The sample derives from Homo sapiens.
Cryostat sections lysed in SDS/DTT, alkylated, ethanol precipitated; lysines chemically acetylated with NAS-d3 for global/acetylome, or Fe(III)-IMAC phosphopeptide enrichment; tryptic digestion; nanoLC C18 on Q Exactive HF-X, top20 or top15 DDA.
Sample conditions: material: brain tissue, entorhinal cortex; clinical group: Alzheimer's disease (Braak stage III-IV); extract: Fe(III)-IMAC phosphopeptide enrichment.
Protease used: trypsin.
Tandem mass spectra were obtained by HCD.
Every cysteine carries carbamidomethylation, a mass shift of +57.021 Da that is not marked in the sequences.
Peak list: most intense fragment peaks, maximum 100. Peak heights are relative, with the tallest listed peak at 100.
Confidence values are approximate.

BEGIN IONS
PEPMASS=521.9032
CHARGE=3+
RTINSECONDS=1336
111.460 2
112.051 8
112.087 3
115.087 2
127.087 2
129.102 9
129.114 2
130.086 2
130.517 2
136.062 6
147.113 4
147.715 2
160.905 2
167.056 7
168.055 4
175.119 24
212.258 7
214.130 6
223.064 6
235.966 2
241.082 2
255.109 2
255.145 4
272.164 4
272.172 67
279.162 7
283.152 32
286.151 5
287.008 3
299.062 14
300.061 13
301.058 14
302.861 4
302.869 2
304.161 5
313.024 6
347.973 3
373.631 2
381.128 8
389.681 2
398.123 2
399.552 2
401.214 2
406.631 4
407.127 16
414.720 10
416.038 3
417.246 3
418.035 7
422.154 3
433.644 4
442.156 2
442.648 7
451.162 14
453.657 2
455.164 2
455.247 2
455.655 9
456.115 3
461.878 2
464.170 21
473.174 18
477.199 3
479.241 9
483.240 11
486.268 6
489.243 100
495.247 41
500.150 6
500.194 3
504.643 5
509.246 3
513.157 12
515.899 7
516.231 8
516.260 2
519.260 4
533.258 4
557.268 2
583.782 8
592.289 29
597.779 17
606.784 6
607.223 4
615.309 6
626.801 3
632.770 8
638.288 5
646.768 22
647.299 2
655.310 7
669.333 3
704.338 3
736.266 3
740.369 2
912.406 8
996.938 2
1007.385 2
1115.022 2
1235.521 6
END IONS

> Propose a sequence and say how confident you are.
RGS[Phospho]PEEAAEREPR, confident, 99%

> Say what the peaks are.
R-17 immonium = 112.09, a1 = 129.11, y1 = 175.12, b2 = 214.13, y2-17 = 255.15, y2 = 272.17, y4^2+ = 279.16, b3-98 = 283.15, int(ER) = 286.15, b3 = 381.13, y3 = 401.21, y7^2+ = 414.72, y8^2+ = 479.24, precursor-98^3+ = 489.24, b5-98 = 509.25, precursor-18^3+ = 515.90, precursor-17^3+ = 516.23, b10-98^2+ = 533.26, y10^2+ = 592.29, b11-98^2+ = 597.78, b5 = 607.22, y11-98^2+ = 626.80, b6-98 = 638.29, b11^2+ = 646.77, y12-98^2+ = 655.31, y5-17 = 669.33, b6 = 736.27, y6-17 = 740.37, b9 = 1007.39

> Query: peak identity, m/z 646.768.
m/z 646.768 is due to b11^2+, that is, the first 11 residues (RGSPEEAAERE), charge 2+.

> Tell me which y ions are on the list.
y1, y2, y3, y4, y7, y8 and y10.

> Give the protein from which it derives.
Voltage-dependent N-type calcium channel subunit alpha-1B (CACNA1B, Q00975), residues 921 to 933.

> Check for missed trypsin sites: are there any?
Missed cleavages: 2; C-terminal to R1 and R10.